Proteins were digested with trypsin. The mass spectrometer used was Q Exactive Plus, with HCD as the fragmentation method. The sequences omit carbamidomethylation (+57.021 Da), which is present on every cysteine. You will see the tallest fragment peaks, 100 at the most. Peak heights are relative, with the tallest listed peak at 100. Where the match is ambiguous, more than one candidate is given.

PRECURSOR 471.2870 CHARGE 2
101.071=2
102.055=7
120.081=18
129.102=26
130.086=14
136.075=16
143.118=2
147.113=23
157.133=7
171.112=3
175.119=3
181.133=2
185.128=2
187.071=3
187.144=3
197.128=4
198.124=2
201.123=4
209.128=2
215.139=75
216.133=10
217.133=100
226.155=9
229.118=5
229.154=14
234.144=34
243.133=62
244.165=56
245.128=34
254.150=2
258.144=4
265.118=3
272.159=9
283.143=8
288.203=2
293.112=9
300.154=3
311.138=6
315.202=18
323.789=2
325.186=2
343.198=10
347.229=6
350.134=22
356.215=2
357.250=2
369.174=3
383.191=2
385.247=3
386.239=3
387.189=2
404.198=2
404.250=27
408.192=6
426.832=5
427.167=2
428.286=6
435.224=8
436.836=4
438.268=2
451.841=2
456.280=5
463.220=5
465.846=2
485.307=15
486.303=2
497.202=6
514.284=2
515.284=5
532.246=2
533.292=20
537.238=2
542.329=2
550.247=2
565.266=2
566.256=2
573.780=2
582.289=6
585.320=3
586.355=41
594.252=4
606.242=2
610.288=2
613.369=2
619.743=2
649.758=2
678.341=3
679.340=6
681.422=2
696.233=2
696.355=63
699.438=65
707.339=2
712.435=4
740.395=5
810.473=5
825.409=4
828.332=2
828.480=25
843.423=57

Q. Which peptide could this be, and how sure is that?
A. LEITGLAPK
Conf.: 0.99
Alternative assignments: none found

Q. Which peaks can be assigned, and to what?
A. 102.055 E immonium, 129.102 y1-H2O, 130.086 y1-NH3, 147.113 y1, 215.139 a2, 226.155 y2-H2O, 243.133 b2, 244.165 y2, 254.150 internal ITG-H2O, 272.159 internal ITG, 315.202 y3, 343.198 internal TGLA, 356.215 b3, 428.286 y4, 485.307 y5, 514.284 b5, 586.355 y6, 681.422 y7-H2O, 699.438 y7, 810.473 y8-H2O, 828.480 y8

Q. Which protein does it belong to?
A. Sulfite oxidase (AXG93_4101s1180, A0A176VCV4), residues 67 to 75 (other genes whose proteins hold it: 1).

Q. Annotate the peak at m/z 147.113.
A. At m/z 147.113: y1, corresponding to the last residue (K), charge 1+.